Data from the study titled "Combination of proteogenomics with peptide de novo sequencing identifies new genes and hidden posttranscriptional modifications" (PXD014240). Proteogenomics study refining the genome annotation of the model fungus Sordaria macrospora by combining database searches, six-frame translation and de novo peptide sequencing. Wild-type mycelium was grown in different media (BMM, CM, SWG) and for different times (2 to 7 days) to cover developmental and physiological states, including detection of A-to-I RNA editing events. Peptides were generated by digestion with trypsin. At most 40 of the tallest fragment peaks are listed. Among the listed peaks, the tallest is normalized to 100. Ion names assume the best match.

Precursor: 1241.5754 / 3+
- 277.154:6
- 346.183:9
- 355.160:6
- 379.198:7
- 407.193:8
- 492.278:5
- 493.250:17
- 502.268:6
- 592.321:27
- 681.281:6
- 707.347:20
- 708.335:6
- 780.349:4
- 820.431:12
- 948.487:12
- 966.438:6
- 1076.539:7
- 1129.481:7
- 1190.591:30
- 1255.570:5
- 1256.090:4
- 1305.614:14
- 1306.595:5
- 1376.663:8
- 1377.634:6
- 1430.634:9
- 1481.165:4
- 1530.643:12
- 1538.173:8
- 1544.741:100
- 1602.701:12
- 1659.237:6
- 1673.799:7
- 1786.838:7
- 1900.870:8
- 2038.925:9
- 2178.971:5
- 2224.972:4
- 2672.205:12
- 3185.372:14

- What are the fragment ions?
  1544.741 y14; 1190.591 y10; 592.321 y5; 707.347 y6; 493.250 y4; 1305.614 y11; 3185.372 y27-H2O; 820.431 y7; 948.487 y8; 2038.925 y18; 346.183 y3; 1376.663 y12; 407.193 b4; 1076.539 y9; 1673.799 y15; 1786.838 y16; 379.198 a4; 502.268 b5-H2O; 277.154 int YL; 355.160 int PAAD; 2178.971 b18; 1255.570 y22++

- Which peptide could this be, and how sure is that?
  GSVYLENTWYWVADHDLEPAADNQQIDVFNGR
Reliability: 99%
Close rivals: n/a

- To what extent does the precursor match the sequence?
  The theoretical m/z is 1241.5764, which gives an error of -0.8 ppm.

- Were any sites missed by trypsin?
  No missed cleavages.